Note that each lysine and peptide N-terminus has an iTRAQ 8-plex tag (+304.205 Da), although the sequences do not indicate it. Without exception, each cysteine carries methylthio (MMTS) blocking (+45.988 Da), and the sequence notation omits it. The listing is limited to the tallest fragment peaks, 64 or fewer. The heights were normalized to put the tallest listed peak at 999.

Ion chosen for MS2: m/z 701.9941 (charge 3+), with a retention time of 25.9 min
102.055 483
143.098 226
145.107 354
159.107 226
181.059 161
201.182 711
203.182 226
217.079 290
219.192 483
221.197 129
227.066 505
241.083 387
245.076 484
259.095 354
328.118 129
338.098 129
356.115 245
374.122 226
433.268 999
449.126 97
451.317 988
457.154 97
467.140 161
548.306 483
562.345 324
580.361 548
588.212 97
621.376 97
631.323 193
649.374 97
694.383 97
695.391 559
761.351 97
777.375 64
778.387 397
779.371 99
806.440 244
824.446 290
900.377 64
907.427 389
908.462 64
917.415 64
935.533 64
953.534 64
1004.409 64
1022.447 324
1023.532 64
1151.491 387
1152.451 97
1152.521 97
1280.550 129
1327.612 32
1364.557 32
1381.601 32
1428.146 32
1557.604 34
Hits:
1. QDTEEDEEEDEK (0.99)
PTMs: only the fixed ones
Share of listed intensity explained: 55%
Bonds covered: 10 of 11
Protein's organism: Homo sapiens
Marked peaks: 451.317 -> y_1 | 580.361 -> y_2 | 695.391 -> y_3 | 824.446 -> y_4 | 433.268 -> b_1 | 548.306 -> b_2 | 778.387 -> b_4 | 907.427 -> b_5 | 1022.447 -> b_6 | 1151.491 -> b_7 | 1280.550 -> b_8 | 562.345 -> y_2-H2O | 631.323 -> b_3-H2O | 761.351 -> b_4-NH3 | 227.066 -> int. ED-H2O | 245.076 -> int. ED | 102.055 -> imm(E)

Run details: Derived from Homo sapiens. Recorded for this sample: strain: Calu-3; material: cells. Protein digestion was performed with trypsin. Source instrument: TripleTOF 5600.